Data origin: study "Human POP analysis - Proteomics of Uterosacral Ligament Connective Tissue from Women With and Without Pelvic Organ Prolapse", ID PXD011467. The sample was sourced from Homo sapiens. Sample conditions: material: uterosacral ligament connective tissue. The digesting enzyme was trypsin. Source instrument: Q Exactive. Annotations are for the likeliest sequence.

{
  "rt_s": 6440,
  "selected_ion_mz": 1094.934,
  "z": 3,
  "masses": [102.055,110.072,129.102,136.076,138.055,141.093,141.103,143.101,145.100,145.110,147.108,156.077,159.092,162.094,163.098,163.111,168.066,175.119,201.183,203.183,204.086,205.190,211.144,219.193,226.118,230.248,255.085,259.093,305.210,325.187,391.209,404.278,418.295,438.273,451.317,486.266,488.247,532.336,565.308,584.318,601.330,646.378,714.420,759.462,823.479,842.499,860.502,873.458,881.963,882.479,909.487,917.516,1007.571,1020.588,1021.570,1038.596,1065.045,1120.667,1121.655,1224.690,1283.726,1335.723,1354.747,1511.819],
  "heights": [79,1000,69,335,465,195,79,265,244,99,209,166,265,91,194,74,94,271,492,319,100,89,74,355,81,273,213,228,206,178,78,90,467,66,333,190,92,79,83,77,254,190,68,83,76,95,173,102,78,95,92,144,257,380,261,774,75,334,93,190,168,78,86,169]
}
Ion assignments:
175.119 y(1)+
601.330 y(5)+
714.420 y(6)+
1038.596 y(9)+
1224.690 y(11)+
418.295 b(1)+
532.336 b(2)+
646.378 b(3)+
759.462 b(4)+
860.502 b(5)+
1007.571 b(6)+
1120.667 b(7)+
1283.726 b(8)+
1511.819 b(10)+
873.458 b(12)++
486.266 y(4)-H2O+
1020.588 y(9)-H2O+
1021.570 y(9)-NH3+
1335.723 y(12)-H2O+
842.499 b(5)-H2O+
1065.045 b(16)-NH3++
211.144 internal-PL
325.187 internal-PLN
438.273 internal-PLNL
102.055 immonium E
110.072 immonium H
136.076 immonium Y
305.210 intact tag
Assignment: [iTRAQ8plex]-LNNLTFLYLDHN[Ammonia-loss]ALESVPLNLPESLR 40%
Observed mass: 3281.780 Da